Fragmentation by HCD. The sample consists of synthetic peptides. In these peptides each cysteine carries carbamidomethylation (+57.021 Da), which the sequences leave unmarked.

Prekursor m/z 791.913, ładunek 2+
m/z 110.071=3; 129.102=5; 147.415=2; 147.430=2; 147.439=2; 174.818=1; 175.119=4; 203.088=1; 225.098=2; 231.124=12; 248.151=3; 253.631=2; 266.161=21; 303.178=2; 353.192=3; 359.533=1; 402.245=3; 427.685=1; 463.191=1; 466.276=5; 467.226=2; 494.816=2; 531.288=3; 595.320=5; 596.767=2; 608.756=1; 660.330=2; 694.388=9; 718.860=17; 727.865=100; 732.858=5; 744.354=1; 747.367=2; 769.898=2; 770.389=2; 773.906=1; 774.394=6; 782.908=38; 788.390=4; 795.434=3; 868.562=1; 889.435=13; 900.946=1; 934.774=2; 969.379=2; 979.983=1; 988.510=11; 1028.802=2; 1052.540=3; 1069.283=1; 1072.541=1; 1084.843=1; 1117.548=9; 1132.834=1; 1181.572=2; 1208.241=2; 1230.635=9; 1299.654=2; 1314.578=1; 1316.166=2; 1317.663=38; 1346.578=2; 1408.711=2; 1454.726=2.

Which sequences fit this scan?
KHSLEVTQEEVQR (confidence 0.99)

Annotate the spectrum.
110.07: H immonium
175.12: y1
225.10: int(HS)
248.15: b2-18
266.16: b2
303.18: y2
353.19: b3
402.25: y3
466.28: b4
467.23: int(HSLE)
531.29: y4
595.32: b5
660.33: y5
694.39: b6
718.86: y12-18^2+
727.87: y12^2+
782.91: precursor-18^2+
788.39: y6
795.43: b7
889.44: y7
988.51: y8
1052.54: b9
1117.55: y9
1181.57: b10
1230.64: y10
1299.65: y11-18
1317.66: y11
1408.71: b12
1454.73: y12

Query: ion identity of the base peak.
The ion y12^2+ gives the peak at m/z 727.865; it corresponds to the last 12 residues (HSLEVTQEEVQR), charge 2+.